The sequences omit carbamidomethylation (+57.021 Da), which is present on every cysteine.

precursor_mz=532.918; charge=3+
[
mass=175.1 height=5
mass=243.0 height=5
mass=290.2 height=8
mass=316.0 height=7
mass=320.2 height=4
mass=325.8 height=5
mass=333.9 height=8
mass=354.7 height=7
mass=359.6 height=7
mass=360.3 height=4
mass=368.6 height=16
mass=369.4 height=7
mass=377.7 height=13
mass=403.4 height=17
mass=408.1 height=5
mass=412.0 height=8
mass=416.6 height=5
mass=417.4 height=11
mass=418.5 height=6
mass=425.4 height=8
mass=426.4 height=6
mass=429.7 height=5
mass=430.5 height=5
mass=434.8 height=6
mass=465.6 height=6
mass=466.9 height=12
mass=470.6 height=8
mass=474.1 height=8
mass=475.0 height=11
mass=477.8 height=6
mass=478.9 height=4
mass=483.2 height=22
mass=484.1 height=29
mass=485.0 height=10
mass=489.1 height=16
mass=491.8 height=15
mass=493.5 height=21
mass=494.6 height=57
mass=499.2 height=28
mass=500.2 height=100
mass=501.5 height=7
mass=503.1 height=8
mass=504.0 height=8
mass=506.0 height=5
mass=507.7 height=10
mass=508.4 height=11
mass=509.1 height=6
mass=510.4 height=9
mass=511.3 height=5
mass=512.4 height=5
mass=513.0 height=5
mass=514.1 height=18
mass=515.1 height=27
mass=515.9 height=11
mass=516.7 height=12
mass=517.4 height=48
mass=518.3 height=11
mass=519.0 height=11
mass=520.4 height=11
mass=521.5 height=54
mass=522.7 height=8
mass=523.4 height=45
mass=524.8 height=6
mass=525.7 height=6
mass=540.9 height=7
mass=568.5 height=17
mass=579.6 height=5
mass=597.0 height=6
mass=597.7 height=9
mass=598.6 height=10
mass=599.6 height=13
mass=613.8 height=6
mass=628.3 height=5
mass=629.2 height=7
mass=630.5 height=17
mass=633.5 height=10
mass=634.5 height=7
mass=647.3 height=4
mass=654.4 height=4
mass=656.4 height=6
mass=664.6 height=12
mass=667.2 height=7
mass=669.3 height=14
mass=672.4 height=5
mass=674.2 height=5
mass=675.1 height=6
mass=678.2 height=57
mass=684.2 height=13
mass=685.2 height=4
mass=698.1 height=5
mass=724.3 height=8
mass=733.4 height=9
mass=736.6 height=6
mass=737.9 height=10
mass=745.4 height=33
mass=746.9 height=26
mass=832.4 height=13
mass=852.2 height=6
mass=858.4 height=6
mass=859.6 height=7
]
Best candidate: NQKNS(ph)LSDLNIDR [strong, 95%]
Mods: phosphorylation on S5 | Molecular formula: C61H106N21O27P | Explained intensity: 24% | Bonds covered: 7 of 12 | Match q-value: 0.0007 | Organism: Mus musculus | Residues the ladder does not order: N1-Q2, K3-L6, D12-R13
Ions assigned:
290.2 → y2
403.4 → y3
500.2 → parent-H3PO4 3+
517.4 → y4
518.3 → y4 M+1
630.5 → y5
678.2 → y11 2+
745.4 → y6
832.4 → y7

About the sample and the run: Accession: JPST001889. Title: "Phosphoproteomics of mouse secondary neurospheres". Species sampled: Mus musculus. Sample details: material: secondary neurospheres (neural stem cells). Digestion of the proteins employed trypsin. Measured on LTQ Orbitrap. Fragment m/z values are accurate only to about 0.5.